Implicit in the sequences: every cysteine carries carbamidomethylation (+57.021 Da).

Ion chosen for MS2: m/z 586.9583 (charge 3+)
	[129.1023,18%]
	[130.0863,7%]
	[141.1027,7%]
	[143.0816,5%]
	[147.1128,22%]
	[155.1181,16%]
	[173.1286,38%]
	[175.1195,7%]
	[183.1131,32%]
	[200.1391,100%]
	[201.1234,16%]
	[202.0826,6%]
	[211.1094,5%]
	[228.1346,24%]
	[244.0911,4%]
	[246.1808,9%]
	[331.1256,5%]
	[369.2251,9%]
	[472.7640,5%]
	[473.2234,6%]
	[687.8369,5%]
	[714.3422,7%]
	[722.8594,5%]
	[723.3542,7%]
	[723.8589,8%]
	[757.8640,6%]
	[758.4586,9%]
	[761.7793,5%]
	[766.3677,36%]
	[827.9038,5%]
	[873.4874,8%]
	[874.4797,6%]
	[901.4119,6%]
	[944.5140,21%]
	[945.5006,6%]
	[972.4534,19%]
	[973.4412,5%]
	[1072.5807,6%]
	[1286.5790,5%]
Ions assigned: 147.1128: y1 +K, 246.1808: y2 +V, 758.4586: y6, 873.4874: y7 +D, 944.5140: y8 +A, 472.7640: y8++, 1072.5807: y9 +Q, 722.8594: y12++ +NEE, 766.3677: y13++ +S, 228.1346: b2 +NL, 129.1023: y1-H2O, 130.0863: y1-NH3, 714.3422: y12-NH3++, 757.8640: y13-NH3++, 211.1094: b2-NH3, 200.1391: a2, 173.1286: LS-CO internal, 183.1131: LS-H2O internal, 201.1234: LS internal, 202.0826: SN internal, 331.1256: SNE internal
Sequence: NLSNEEQADQVREVK (prob. 0.99)
Modifications: none | Calculated mass: 1757.8544 Da | Mass error: -0.8 ppm | Matched intensity: 74% | Protein: Inosine-5'-monophosphate dehydrogenase (guaB, A0A0H3C768) | Species: Caulobacter vibrioides | Order taken from the database: N1-L2, N4-E6, Q10-E13

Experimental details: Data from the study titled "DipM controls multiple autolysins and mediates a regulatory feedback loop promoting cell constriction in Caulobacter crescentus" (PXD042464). The analysed material came from Caulobacter vibrioides. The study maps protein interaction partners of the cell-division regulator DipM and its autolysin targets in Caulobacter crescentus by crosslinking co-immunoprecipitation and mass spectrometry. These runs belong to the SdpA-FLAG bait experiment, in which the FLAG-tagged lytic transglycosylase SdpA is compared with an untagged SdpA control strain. Sample details: strain: NA1000 derivative; material: cells; extract: anti-FLAG co-immunoprecipitation after formaldehyde crosslinking. Digestion: trypsin. Instrument = Q Exactive Plus; fragmentation = HCD.